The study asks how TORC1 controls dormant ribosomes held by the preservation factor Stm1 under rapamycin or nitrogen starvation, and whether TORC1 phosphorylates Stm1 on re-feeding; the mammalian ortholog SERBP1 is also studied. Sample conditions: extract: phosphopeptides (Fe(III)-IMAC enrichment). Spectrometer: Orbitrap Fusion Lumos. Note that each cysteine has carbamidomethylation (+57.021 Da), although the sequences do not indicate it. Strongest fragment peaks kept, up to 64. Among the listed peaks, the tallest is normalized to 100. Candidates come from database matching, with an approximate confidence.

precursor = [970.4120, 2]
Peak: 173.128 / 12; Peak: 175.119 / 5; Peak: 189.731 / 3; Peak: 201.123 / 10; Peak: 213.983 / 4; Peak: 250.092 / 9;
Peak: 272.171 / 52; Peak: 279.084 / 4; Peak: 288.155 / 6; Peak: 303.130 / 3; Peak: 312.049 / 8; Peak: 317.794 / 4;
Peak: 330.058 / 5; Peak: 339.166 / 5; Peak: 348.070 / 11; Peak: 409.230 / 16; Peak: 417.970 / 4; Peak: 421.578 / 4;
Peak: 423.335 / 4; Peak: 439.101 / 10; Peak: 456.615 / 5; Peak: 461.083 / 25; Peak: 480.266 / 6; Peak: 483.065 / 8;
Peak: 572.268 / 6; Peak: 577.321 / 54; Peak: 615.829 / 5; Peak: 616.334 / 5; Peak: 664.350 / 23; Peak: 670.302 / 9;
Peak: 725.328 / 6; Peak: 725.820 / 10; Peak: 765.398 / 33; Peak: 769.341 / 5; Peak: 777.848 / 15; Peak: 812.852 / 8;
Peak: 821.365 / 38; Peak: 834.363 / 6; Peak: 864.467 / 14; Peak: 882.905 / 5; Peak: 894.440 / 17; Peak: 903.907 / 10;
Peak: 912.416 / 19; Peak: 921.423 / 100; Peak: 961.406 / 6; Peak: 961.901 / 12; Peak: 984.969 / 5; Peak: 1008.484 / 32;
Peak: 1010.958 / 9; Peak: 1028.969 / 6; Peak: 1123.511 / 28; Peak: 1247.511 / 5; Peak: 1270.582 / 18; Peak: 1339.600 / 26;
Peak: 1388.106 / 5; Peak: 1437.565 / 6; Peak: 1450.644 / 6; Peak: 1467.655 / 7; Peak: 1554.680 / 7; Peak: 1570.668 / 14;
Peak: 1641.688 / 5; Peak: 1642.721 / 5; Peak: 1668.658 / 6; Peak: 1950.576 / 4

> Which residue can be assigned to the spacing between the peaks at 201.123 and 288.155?
The interval measures 87.032 and matches serine (S), residue mass 87.032.

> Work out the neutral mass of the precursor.
By the relation M = (m/z − 1.00728) × 2, M is 1938.809 Da.

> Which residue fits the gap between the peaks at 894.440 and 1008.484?
Taking the difference yields 114.044, in agreement with asparagine (N), residue mass 114.043.

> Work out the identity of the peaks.
175.12 [y1]; 272.17 [y2]; 409.23 [y3]; 480.27 [y4]; 577.32 [y5]; 664.35 [y6]; 765.40 [y7]; 894.44 [y8]; 1008.48 [y9]; 1123.51 [y10]; 1270.58 [y11]; 1437.57 [y12]; 201.12 [b2]; 288.16 [b3]; 1668.66 [b15]; 1339.60 [y12-H3PO4]; 670.30 [y12-H3PO4++]; 1467.66 [y13-H3PO4]; 1554.68 [y14-H3PO4]; 777.85 [y14-H3PO4++]; 821.37 [y15-H3PO4++]; 572.27 [b6-H3PO4]; 834.36 [b8-H3PO4]; 1570.67 [b15-H3PO4]; 173.13 [a2]; 921.42 [precursor-H3PO4++]; 961.41 [precursor-H2O++]; 961.90 [precursor-NH3++]; 303.13 [int(SSQ)]

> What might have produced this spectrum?
SLSSQS(ph)FDNETSPAHPR - near certain, 99%